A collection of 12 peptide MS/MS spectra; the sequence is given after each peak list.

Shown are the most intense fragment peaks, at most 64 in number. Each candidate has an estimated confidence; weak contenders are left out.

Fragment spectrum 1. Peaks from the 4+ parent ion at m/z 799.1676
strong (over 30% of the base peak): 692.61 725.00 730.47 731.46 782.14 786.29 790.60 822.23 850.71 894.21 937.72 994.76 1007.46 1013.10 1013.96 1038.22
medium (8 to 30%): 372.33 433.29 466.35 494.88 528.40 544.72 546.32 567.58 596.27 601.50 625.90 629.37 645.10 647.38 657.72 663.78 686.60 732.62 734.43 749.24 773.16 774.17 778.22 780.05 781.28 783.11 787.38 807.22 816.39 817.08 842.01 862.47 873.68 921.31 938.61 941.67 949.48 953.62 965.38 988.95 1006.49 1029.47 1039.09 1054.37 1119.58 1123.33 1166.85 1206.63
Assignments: 372.33 b2, 433.29 y2, 528.40 y3-H2O or b4-H2O, 546.32 b4 or y3, 601.50 y7++, 629.37 b5-H2O, 645.10 y8++, 647.38 b5, 692.61 y15+++, 725.00 y9++, 730.47 y5, 731.46 y5 isotope, 734.43 b6, 782.14 y10++, 816.39 b15++, 822.23 b20+++, 850.71 y11++, 862.47 b7, 873.68 b16++, 894.21 y12++, 937.72 y13++, 949.48 b8, 953.62 b17++, 994.76 y14++, 1006.49 b9, 1038.22 y15++, 1119.58 b10, 1123.33 y17++, 1166.85 y18++, 1206.63 b11
Peptide: [TMT6plex]-AASSTSQSGLSNSSHNC[Carbamidomethyl]SNK[TMT6plex]PSIGK[TMT6plex]
Certainty: almost certain
Modifications: a TMT 6/10/11-plex tag on the N-terminus, carbamidomethylation on C17, a TMT 6/10/11-plex tag on K20 and a TMT 6/10/11-plex tag on K25 | Molecular formula: C122[13C]12H224N37[15N]3O47S | From protein: Hyccin (HYCC1, Q9BYI3) | Organism: Homo sapiens | Neutral mass: 3192.641 Da

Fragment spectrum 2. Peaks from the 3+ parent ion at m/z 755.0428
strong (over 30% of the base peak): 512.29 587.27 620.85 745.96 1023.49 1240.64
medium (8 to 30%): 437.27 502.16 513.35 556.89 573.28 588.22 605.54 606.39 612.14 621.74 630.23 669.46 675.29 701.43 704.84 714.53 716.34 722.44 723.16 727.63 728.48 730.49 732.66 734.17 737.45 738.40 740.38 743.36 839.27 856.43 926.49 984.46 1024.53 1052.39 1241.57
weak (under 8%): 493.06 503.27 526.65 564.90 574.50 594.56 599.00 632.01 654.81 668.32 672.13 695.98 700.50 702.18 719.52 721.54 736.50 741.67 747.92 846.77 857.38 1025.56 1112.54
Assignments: 502.16 b4, 512.29 y9++, 556.89 b10++, 573.28 b5, 587.27 y5, 588.22 y5 isotope, 620.85 b11++, 630.23 b6, 669.46 b12++, 704.84 y12++, 716.34 y6, 856.43 b8, 857.38 b8 isotope, 926.49 y8, 984.46 b9, 1023.49 y9, 1024.53 y9 isotope, 1112.54 b10, 1240.64 b11, 1241.57 b11 isotope
Peptide: [TMT6plex]-GAGSAGPEQQQPPLEPDAER
Certainty: almost certain
Modifications: a TMT 6/10/11-plex tag on the N-terminus | Molecular formula: C92[13C]4H152N27[15N]O35 | From protein: Voltage-dependent calcium channel beta subunit-associated regulatory protein (CBARP, Q8N350) | Organism: Homo sapiens | Neutral mass: 2262.107 Da

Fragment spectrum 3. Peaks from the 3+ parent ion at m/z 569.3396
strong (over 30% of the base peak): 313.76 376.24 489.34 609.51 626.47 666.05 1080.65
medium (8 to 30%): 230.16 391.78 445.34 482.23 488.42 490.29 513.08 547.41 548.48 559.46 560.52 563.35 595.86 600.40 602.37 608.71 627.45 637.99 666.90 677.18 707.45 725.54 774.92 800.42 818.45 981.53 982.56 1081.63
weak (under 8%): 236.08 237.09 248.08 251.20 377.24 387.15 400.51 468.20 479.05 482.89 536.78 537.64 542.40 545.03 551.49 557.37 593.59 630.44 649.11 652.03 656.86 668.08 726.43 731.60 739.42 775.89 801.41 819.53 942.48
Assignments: 313.76 y3++, 376.24 y1, 377.24 y1 isotope, 488.42 y6++, 489.34 y2, 490.29 y2 isotope, 547.41 b3, 563.35 parent-H2O+++, 600.40 b9-H2O++, 609.51 b9++, 626.47 y3, 627.45 y3 isotope, 656.86 b10-H2O++, 666.05 b10++, 707.45 y4-H2O, 725.54 y4, 726.43 y4 isotope, 731.60 b5, 818.45 b6, 819.53 b6 isotope, 981.53 b7, 982.56 b7 isotope, 1080.65 b8, 1081.63 b8 isotope
Peptide: [TMT6plex]-GIFPSSYVHLK[TMT6plex]
Certainty: almost certain
Modifications: a TMT 6/10/11-plex tag on the N-terminus and a TMT 6/10/11-plex tag on K11 | Molecular formula: C76[13C]8H130N16[15N]2O19 | From protein: Dedicator of cytokinesis protein 4 (DOCK4, Q8N1I0) | Organism: Homo sapiens | Neutral mass: 1704.997 Da

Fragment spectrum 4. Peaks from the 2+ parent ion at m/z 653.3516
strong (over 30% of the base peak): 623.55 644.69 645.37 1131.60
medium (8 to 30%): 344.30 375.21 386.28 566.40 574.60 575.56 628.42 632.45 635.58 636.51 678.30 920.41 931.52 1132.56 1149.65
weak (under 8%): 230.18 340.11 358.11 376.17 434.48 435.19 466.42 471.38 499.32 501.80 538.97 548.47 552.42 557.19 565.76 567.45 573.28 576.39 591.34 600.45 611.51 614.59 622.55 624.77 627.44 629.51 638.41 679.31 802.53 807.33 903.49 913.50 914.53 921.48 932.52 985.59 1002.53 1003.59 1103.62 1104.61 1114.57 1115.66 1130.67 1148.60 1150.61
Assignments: 375.21 y3, 376.17 y3 isotope, 386.28 b1, 471.38 a2, 499.32 b2, 566.40 b8++, 573.28 y5-H2O, 591.34 y5, 600.45 a3, 611.51 b3-NH3, 628.42 b3, 629.51 b3 isotope, 644.69 parent-H2O++, 678.30 y6, 679.31 y6 isotope, 802.53 b5, 807.33 y7, 913.50 b6-H2O, 914.53 b6-NH3, 920.41 y8, 921.48 y8 isotope, 931.52 b6, 932.52 b6 isotope, 1002.53 b7, 1003.59 b7 isotope, 1103.62 a8, 1114.57 b8-NH3, 1115.66 b8-NH3 isotope, 1131.60 b8, 1132.56 b8 isotope
Peptide: [TMT6plex]-RLESSEAER
Certainty: almost certain
Modifications: a TMT 6/10/11-plex tag on the N-terminus | Molecular formula: C50[13C]4H93N16[15N]O20 | From protein: Ankycorbin (RAI14, Q9P0K7) | Organism: Homo sapiens | Neutral mass: 1304.689 Da

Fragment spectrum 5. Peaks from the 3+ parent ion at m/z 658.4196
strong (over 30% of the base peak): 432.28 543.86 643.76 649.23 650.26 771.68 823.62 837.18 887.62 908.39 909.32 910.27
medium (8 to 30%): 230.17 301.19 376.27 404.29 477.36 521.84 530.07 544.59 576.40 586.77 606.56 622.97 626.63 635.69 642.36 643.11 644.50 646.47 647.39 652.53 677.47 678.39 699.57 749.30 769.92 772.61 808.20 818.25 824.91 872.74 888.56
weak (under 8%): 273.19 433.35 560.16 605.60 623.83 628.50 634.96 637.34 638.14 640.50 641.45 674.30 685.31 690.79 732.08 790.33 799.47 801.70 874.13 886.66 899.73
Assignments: 273.19 a1, 301.19 b1, 376.27 y1, 404.29 a2, 432.28 b2, 433.35 b2 isotope, 477.36 y2, 543.86 b6++, 576.40 y3, 622.97 y7++, 628.50 b4, 649.23 b8++, 652.53 parent-H2O+++, 677.47 y4, 678.39 y4 isotope, 699.57 b9++, 749.30 b10++, 771.68 y10++, 799.47 b11++, 837.18 y11++, 887.62 y6, 888.56 y6 isotope
Peptide: [TMT6plex]-AMPVTK[TMT6plex]PITVTK[TMT6plex]
Certainty: almost certain
Modifications: a TMT 6/10/11-plex tag on the N-terminus, a TMT 6/10/11-plex tag on K6 and a TMT 6/10/11-plex tag on K12 | Molecular formula: C82[13C]12H164N17[15N]3O22S | From protein: Zinc finger protein 512B (ZNF512B, Q96KM6) | Organism: Homo sapiens | Neutral mass: 1972.237 Da

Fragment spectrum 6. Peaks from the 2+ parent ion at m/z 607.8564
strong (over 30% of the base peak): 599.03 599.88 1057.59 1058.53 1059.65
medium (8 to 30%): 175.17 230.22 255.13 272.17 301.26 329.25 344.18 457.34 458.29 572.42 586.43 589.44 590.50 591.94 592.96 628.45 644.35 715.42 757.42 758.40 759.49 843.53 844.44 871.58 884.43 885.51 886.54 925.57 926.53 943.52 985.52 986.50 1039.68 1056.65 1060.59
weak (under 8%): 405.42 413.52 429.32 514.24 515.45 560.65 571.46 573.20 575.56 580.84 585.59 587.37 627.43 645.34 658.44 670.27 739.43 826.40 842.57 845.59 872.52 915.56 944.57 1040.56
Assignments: 175.17 y1, 255.13 y2-NH3, 272.17 y2, 344.18 b1, 429.32 a2, 457.34 b2, 458.29 y4, 571.46 b3, 599.03 parent-H2O++, 627.43 y6-NH3, 644.35 y6, 645.34 y6 isotope, 658.44 b4, 739.43 b5-H2O, 757.42 b5, 758.40 y7, 759.49 y7 isotope, 826.40 b6-H2O, 844.44 b6, 845.59 b6 isotope, 871.58 y8, 872.52 y8 isotope, 915.56 a7, 925.57 b7-H2O, 943.52 b7, 944.57 b7 isotope, 1040.56 b8
Peptide: [TMT6plex]-NLNSVSVPR
Certainty: almost certain
Modifications: a TMT 6/10/11-plex tag on the N-terminus | Molecular formula: C49[13C]4H92N15[15N]O16 | From protein: Hepatocyte growth factor receptor (MET, P08581) | Organism: Homo sapiens | Neutral mass: 1213.698 Da

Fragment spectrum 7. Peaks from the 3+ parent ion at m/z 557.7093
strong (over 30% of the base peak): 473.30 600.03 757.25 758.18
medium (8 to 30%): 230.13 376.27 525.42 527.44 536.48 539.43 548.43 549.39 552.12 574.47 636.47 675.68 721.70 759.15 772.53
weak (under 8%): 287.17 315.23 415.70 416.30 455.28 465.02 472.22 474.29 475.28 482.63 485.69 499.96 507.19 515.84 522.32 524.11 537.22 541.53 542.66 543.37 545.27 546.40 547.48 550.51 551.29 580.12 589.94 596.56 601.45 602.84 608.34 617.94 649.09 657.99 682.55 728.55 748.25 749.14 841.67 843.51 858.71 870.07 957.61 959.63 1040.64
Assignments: 287.17 b1, 376.27 y1, 455.28 y2-H2O, 473.30 y2, 474.29 y2 isotope, 536.48 y5++, 552.12 parent-H2O+++, 600.03 b7++, 636.47 y7++, 728.55 b5, 841.67 b6
Peptide: [TMT6plex]-GLSLQIK[TMT6plex]PK[TMT6plex]
Certainty: almost certain
Modifications: a TMT 6/10/11-plex tag on the N-terminus, a TMT 6/10/11-plex tag on K7 and a TMT 6/10/11-plex tag on K9 | Molecular formula: C69[13C]12H142N15[15N]3O18 | From protein: Transformation/transcription domain-associated protein (TRRAP, Q9Y4A5) | Organism: Homo sapiens | Neutral mass: 1670.106 Da

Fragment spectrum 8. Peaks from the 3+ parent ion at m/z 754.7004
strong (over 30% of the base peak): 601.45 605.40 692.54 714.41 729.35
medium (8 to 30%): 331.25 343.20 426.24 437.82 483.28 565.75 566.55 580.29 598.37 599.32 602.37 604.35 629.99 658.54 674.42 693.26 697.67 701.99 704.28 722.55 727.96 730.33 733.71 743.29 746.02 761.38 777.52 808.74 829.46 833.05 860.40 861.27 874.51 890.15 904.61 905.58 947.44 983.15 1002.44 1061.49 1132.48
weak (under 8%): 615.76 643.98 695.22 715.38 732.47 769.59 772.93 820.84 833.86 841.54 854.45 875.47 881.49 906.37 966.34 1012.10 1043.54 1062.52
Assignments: 331.25 b1, 426.24 y4, 483.28 y5, 580.29 y6-H2O, 598.37 y6, 599.32 y6 isotope, 601.45 b9++, 629.99 b10++, 658.54 b11++, 701.99 b12++, 729.35 y7, 730.33 y7 isotope, 761.38 b5, 833.05 b14++, 860.40 y8, 861.27 y8 isotope, 874.51 b6, 875.47 b6 isotope, 881.49 b15-H2O++, 947.44 y9, 966.34 y19++, 1002.44 b7, 1043.54 y11-H2O, 1061.49 y11, 1062.52 y11 isotope, 1132.48 y12
Peptide: [TMT6plex]-TPM[Oxidation]SVLQQAGGSMMDGPGPR
Certainty: almost certain
Modifications: a TMT 6/10/11-plex tag on the N-terminus and oxidation on M3 | Molecular formula: C90[13C]4H157N26[15N]O31S3 | From protein: Serine/arginine repetitive matrix protein 2 (SRRM2, Q9UQ35) | Organism: Homo sapiens | Neutral mass: 2261.079 Da

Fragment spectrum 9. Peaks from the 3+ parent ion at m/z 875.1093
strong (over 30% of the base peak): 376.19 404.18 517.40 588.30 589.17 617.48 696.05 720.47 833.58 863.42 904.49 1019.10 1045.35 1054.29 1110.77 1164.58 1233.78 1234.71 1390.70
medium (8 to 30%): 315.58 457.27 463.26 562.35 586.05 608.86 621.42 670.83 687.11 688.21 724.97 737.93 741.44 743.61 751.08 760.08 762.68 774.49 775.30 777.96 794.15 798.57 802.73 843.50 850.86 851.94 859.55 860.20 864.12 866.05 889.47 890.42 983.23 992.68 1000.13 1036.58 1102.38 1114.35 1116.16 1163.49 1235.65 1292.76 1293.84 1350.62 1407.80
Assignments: 404.18 y3, 517.40 y4, 588.30 y5, 621.42 b3, 696.05 y11++, 720.47 b4, 751.08 y12-H2O++, 760.08 y12++, 774.49 y6, 775.30 y6 isotope, 833.58 b5, 889.47 y7, 904.49 b6, 1036.58 y8, 1045.35 b16-H2O++, 1054.29 b16++, 1110.77 b17++, 1164.58 y9, 1233.78 b9, 1234.71 b9 isotope, 1390.70 y11
Peptide: [TMT6plex]-FMLVLASNQPEQFDWAINDR
Certainty: almost certain
Modifications: a TMT 6/10/11-plex tag on the N-terminus | Molecular formula: C116[13C]4H180N29[15N]O34S | From protein: ATPase family AAA domain-containing protein 3A (ATAD3A, Q9NVI7) | Organism: Homo sapiens | Neutral mass: 2622.306 Da

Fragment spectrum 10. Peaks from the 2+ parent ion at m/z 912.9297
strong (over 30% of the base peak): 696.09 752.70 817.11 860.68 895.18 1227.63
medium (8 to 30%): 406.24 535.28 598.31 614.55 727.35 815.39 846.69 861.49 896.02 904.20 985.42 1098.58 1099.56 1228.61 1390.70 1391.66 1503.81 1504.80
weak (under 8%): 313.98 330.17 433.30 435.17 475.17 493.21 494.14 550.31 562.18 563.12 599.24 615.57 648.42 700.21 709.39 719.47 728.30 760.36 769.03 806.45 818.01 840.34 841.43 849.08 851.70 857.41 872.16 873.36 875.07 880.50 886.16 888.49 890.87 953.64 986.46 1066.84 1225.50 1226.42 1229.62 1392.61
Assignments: 435.17 y4, 598.31 y5, 599.24 y5 isotope, 709.39 y6-H2O, 727.35 y6, 728.30 y6 isotope, 815.39 b4, 840.34 y7, 841.43 y7 isotope, 904.20 parent-H2O++, 985.42 b6, 986.46 b6 isotope, 1098.58 b7, 1099.56 b7 isotope, 1227.63 b8, 1228.61 b8 isotope, 1390.70 b9, 1391.66 b9 isotope, 1503.81 b10, 1504.80 b10 isotope
Peptide: [TMT6plex]-FC[Carbamidomethyl]YDVALEYLESS
Certainty: almost certain
Modifications: a TMT 6/10/11-plex tag on the N-terminus and carbamidomethylation on C2 | Molecular formula: C80[13C]4H122N15[15N]O27S | From protein: Receptor-type tyrosine-protein phosphatase kappa (PTPRK, Q15262) | Organism: Homo sapiens | Neutral mass: 1823.845 Da

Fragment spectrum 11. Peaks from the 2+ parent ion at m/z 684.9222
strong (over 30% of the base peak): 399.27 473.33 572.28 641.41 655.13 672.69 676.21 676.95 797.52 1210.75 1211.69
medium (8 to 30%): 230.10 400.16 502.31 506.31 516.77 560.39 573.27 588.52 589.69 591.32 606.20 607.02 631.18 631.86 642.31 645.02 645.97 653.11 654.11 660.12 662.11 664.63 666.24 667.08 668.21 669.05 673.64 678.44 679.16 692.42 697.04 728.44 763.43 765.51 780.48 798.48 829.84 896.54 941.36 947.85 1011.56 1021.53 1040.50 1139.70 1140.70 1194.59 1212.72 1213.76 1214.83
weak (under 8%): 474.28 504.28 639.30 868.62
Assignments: 399.27 y5++, 473.33 y2, 474.28 y2 isotope, 572.28 b4, 573.27 b4 isotope, 641.41 y4, 642.31 y4 isotope, 676.21 parent-H2O++, 728.44 b5, 780.48 y5-NH3, 797.52 y5, 798.48 y5 isotope, 868.62 a7, 896.54 b7
Peptide: [TMT6plex]-GLGDRPAPK[TMT6plex]
Certainty: highly likely
Modifications: a TMT 6/10/11-plex tag on the N-terminus and a TMT 6/10/11-plex tag on K9 | Molecular formula: C55[13C]8H107N15[15N]2O16 | Neutral mass: 1367.830 Da

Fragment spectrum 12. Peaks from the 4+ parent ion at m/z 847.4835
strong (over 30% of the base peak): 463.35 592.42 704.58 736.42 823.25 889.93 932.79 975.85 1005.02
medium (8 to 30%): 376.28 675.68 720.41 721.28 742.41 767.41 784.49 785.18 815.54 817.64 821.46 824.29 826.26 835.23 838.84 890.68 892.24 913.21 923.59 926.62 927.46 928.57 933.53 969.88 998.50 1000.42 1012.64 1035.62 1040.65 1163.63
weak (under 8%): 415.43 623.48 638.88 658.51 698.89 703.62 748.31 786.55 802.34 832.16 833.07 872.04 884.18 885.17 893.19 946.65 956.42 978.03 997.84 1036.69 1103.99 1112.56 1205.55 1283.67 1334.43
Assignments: 376.28 y1, 463.35 y2, 592.42 y3, 638.88 y9++, 675.68 b12+++, 704.58 b13+++, 720.41 y4, 742.41 b14+++, 785.18 b15+++, 821.46 y5, 823.25 b16+++, 889.93 b18+++, 892.24 b10++, 932.79 b19+++, 975.85 b20+++, 1005.02 b21+++, 1012.64 b12++, 1035.62 y7, 1036.69 y7 isotope, 1163.63 y8, 1283.67 b17++, 1334.43 b18++
Peptide: [TMT6plex]-K[TMT6plex]GNK[TMT6plex]EPNPMVQLSIQDVTQESK[TMT6plex]
Certainty: almost certain
Modifications: a TMT 6/10/11-plex tag on the N-terminus, a TMT 6/10/11-plex tag on K1, a TMT 6/10/11-plex tag on K4 and a TMT 6/10/11-plex tag on K22 | Molecular formula: C136[13C]16H256N34[15N]4O45S | From protein: Extended synaptotagmin-1 (ESYT1, Q9BSJ8) | Organism: Homo sapiens | Neutral mass: 3385.905 Da

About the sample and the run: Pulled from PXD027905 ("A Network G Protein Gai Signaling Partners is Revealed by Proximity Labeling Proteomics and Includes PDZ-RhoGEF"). The sample material stems from Homo sapiens. The peptides come from proteins digested with trypsin. How were the spectra acquired? On Orbitrap Fusion, using CID. Expect fragment mass errors of up to 0.5 m/z.